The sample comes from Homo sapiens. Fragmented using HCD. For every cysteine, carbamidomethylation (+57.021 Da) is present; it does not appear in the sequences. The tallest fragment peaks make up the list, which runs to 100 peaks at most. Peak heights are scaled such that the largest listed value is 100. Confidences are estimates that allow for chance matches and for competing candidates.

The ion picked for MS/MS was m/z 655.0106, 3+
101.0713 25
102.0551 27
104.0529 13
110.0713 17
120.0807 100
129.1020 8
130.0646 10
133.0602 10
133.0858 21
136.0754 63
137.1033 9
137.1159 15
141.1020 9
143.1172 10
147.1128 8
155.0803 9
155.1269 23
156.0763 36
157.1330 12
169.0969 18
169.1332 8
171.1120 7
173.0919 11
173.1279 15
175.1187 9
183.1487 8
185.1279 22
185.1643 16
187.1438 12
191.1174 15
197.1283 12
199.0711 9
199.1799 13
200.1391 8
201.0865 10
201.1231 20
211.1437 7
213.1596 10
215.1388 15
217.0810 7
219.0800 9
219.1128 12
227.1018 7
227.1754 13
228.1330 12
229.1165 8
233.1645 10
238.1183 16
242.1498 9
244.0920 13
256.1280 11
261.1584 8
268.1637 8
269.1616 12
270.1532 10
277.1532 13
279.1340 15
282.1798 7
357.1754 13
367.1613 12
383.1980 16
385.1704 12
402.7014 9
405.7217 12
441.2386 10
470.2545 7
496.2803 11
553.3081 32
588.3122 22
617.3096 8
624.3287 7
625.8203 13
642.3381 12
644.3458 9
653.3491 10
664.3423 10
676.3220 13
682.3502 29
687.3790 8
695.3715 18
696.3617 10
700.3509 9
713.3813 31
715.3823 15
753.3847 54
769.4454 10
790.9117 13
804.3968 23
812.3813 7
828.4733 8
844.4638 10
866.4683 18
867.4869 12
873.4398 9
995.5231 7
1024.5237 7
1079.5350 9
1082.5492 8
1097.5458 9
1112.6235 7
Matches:
1) QDLLTAAPASEIAEGLNLH: confident
Molecular formula: C85H139N23O30
Calculated monoisotopic mass: 1962.0058 Da
Precursor error: +2.1 ppm
Intensity explained: 35%
Bonds covered: 15 of 18
Protein match: ADP-ribosylation factor-like protein 3 (ARL3, P36405)
Protein's organism: Homo sapiens
Residues the ladder does not order: Q1-D2, T5-A6, P8-A9
Annotation: 156.0763 -> y1, 269.1616 -> y2, 383.1980 -> y3, 496.2803 -> y4, 553.3081 -> y5, 277.1532 -> y5(2+), 682.3502 -> y6, 753.3847 -> y7, 866.4683 -> y8, 995.5231 -> y9, 1082.5492 -> y10, 625.8203 -> y12(2+), 244.0920 -> b2, 357.1754 -> b3, 470.2545 -> b4, 642.3381 -> b6, 713.3813 -> b7, 1097.5458 -> b11, 664.3423 -> y6-18, 617.3096 -> y12-17(2+), 624.3287 -> b6-18, 695.3715 -> b7-18, 696.3617 -> b7-17, 1079.5350 -> b11-18, 101.0713 -> a1, 238.1183 -> int PAS-18, 256.1280 -> int PAS, 385.1704 -> int PASE, 102.0551 -> imm(E), 110.0713 -> imm(H)